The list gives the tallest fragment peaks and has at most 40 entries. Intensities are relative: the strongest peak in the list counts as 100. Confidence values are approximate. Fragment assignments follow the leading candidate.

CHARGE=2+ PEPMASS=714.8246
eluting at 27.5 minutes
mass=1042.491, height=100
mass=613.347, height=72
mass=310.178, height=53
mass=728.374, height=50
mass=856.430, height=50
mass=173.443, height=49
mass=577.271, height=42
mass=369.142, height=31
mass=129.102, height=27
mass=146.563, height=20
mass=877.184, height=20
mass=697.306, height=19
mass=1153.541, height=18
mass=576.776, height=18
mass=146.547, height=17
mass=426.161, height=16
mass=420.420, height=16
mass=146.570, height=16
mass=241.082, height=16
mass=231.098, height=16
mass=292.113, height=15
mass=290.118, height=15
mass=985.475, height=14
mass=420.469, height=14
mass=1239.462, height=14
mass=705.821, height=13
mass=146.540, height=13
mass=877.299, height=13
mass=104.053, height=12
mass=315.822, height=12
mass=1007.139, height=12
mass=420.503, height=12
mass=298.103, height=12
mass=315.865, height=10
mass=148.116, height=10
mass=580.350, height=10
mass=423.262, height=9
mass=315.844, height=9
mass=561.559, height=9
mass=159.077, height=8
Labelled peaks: 310.18 [y(2)]; 613.35 [y(4)]; 728.37 [y(5)]; 856.43 [y(6)]; 985.48 [y(7)]; 1042.49 [y(8)]; 1153.54 [y(9)-NH3]; 576.78 [y(9)-H2O++]; 577.27 [y(9)-NH3++]; 241.08 [b(2)-H2O]; 369.14 [b(3)-H2O]; 426.16 [b(4)-H2O]; 231.10 [a(2)]; 705.82 [p-H2O++]
Interpretation: EEQGEQDFRKY, very high
Calculated monoisotopic mass: 1427.6317 Da | Mass error: +2.0 ppm | Share of listed intensity explained: 57% | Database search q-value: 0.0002 | Protein: Harmonin (USH1C, Q9Y6N9) | Protein positions: 423-433 | Organism: Homo sapiens | Order taken from the database: E1-Q3, F8-R9, K10-Y11

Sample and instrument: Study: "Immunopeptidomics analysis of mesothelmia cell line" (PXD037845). This one is from Homo sapiens. The peptides went into the measurement without being digested by a protease. Spectra from Orbitrap Fusion.